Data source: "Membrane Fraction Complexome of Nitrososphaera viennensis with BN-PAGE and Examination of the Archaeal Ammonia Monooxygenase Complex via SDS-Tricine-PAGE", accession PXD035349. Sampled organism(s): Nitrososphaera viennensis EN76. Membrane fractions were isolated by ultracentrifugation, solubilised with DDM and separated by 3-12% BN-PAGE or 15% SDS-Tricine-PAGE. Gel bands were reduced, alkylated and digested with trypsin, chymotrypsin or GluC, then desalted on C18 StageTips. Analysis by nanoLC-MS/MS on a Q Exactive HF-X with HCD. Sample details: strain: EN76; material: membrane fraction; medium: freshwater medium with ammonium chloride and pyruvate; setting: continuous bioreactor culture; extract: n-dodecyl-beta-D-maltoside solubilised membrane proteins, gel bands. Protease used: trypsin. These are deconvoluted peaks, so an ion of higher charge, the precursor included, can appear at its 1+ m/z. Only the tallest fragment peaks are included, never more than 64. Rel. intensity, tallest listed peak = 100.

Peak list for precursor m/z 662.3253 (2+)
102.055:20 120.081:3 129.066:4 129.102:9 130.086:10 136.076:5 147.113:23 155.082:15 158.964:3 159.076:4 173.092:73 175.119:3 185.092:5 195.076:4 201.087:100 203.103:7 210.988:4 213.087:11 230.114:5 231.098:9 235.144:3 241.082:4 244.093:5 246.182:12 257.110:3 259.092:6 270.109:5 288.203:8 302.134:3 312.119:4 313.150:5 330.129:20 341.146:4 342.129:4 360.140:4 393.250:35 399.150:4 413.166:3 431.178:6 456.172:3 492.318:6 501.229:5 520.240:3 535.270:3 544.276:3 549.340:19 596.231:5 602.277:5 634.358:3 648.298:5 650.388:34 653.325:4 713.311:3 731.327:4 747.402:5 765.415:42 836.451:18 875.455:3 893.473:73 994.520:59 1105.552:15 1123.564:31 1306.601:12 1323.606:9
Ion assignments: {"147.113": "y1 +K", "246.182": "y2 +V", "393.250": "y3 +F", "492.318": "y4 +V", "549.340": "y5 +G", "650.388": "y6 +T", "765.415": "y7 +D", "836.451": "y8 +A", "893.473": "y9 +G", "994.520": "y10 +T", "1123.564": "y11 +E", "201.087": "b2 +AE", "330.129": "b3 +E", "431.178": "b4 +T", "129.102": "y1-H2O", "130.086": "y1-NH3", "747.402": "y7-H2O", "875.455": "y9-H2O", "1105.552": "y11-H2O", "312.119": "b3-H2O", "413.166": "b4-H2O", "173.092": "a2", "302.134": "a3", "653.325": "parent-H2O^2", "129.066": "int GA", "159.076": "int TG", "203.103": "int ET-CO", "213.087": "int ET-H2O", "230.114": "int TGA", "231.098": "int ET", "241.082": "int EE-H2O", "244.093": "int GAD", "259.092": "int EE", "342.129": "int EET-H2O", "360.140": "int EET", "102.055": "imm(E)", "120.081": "imm(F)"}
Interpretation: AEETGADTGVFVK
Certainty: almost certain
Runners-up: none
Formula: C57H90N14O22; Calculated monoisotopic mass: 1322.6354 Da; Cleavages seen: 11 of 12; Protein: Uncharacterized protein (NVIE_016740, A0A060HS03); Protein's organism: Nitrososphaera viennensis; Peptide ends: one end was not made by the enzyme; Order taken from the database: A1-E2